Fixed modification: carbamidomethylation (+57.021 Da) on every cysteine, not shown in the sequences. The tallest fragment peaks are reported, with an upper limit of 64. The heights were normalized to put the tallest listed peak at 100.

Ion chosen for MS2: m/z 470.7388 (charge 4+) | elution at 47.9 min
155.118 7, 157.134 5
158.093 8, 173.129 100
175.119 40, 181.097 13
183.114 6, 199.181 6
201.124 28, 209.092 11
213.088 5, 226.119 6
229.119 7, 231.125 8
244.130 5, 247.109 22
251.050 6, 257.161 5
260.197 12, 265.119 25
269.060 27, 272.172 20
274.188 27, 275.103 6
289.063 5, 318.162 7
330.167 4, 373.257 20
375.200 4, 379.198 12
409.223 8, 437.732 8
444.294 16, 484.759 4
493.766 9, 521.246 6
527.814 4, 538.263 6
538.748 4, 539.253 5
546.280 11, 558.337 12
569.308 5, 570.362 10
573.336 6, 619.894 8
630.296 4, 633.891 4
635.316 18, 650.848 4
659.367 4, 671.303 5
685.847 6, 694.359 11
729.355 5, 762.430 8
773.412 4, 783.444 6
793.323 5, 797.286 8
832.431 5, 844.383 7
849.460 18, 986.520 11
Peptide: TVEYSADKHSGFNAVVR
Certainty: high
Formula: C82H126N24O27; Precursor error: +1.9 ppm
Fragment annotation: 175.119 (y1); 274.188 (y2); 373.257 (y3); 444.294 (y4); 558.337 (y5); 762.430 (y7); 849.460 (y8); 986.520 (y9); 493.766 (y9²⁺); 650.848 (y12²⁺); 694.359 (y13²⁺); 201.124 (b2); 330.167 (b3); 158.093 (y1-NH3); 257.161 (y2-NH3); 832.431 (y8-NH3); 484.759 (y9-H2O²⁺); 685.847 (y13-NH3²⁺); 183.114 (b2-H2O); 173.129 (a2); 229.119 (int. VE); 244.130 (int. DK)

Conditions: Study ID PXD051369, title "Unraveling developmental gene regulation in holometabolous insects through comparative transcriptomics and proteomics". Derived from Bombyx mori. Protease for the digest: trypsin. Acquisition: HCD on Orbitrap Exploris 480.